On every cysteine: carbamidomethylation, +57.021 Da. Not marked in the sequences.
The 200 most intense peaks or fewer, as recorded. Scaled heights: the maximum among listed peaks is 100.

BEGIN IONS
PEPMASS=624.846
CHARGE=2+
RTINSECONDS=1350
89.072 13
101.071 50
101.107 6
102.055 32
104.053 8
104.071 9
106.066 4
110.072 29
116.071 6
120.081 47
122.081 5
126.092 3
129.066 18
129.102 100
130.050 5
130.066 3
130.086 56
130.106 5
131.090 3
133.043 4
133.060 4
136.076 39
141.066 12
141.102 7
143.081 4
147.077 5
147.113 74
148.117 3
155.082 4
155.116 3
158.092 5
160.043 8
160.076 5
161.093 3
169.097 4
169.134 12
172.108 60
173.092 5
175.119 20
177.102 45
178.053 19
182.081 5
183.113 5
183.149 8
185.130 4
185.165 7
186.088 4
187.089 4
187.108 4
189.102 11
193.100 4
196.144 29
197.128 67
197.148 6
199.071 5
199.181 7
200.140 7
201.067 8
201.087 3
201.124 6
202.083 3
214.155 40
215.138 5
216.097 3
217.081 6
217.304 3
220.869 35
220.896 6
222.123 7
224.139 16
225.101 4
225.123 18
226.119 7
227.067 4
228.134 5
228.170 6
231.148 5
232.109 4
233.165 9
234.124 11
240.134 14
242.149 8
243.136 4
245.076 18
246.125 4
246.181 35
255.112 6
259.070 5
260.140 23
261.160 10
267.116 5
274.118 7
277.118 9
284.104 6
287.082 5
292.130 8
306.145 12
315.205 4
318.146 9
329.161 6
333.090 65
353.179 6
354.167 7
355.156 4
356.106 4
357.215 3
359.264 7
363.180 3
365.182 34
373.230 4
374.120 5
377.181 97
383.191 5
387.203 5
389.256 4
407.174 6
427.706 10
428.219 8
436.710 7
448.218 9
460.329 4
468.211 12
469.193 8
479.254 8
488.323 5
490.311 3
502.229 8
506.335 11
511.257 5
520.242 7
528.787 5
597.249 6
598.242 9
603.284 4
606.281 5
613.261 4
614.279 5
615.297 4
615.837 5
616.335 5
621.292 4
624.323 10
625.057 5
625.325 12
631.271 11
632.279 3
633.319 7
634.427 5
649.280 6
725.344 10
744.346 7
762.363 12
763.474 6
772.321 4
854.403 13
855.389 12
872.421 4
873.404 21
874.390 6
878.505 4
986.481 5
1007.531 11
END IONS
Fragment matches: y1 +K 147.113 | y2 +V 246.181 | y3 +I 359.264 | y4 +F 506.335 | y5 +K 634.427 | y6 +E 763.474 | y7 +D 878.505 | y8 +E 1007.531 | b2 +QL 242.149 | y1-H2O 129.102 | y1-NH3 130.086 | y2-H2O 228.170 | y4-H2O 488.323 | y6-H2O^2+ 373.230 | b2-H2O 224.139 | b2-NH3 225.123 | b3-H2O 353.179 | b3-NH3 354.167 | b4-H2O 468.211 | b4-NH3 469.193 | b5-H2O 597.249 | b5-NH3 598.242 | b6-H2O 725.344 | b6-H2O^2+ 363.180 | b7-H2O 872.421 | b7-NH3 873.404 | b7-H2O^2+ 436.710 | b8-NH3 986.481 | a1 101.071 | a2 214.155 | prec-H2O^2+ 615.837 | internal-EDE-H2O 356.106 | internal-EDE 374.120 | internal-KFI 389.256 | internal-DEKF 520.242 | imm. K 101.107 | imm. E 102.055 | imm. F 120.081 | y1-NH3 13C 131.090 | y1 13C 148.117 | prec-H2O^2+ 13C 616.335
Candidate peptides:
* QLEDEKFIVK (confidence 99%)
Share of listed intensity explained: 35% | Bonds covered: 8 of 9 | From protein: 26S protease regulatory subunit 10B, putative (PF3D7_1306400, Q8IEQ1) | Protein positions: 61-70 | Protein's organism: Plasmodium falciparum | Precursor neutral mass: 1247.677 Da

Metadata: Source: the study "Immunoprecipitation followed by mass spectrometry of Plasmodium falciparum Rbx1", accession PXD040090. Species: Plasmodium falciparum 3D7. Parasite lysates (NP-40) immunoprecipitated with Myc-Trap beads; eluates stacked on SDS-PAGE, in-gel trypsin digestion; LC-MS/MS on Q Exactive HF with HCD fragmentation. Experimental condition: genotype: episomal PfRbx1-myc expression; treatment: Myc-Trap immunoprecipitation; extract: anti-Myc immunoprecipitate eluate. Enzyme used for proteolysis: trypsin. Setup: Q Exactive HF, HCD.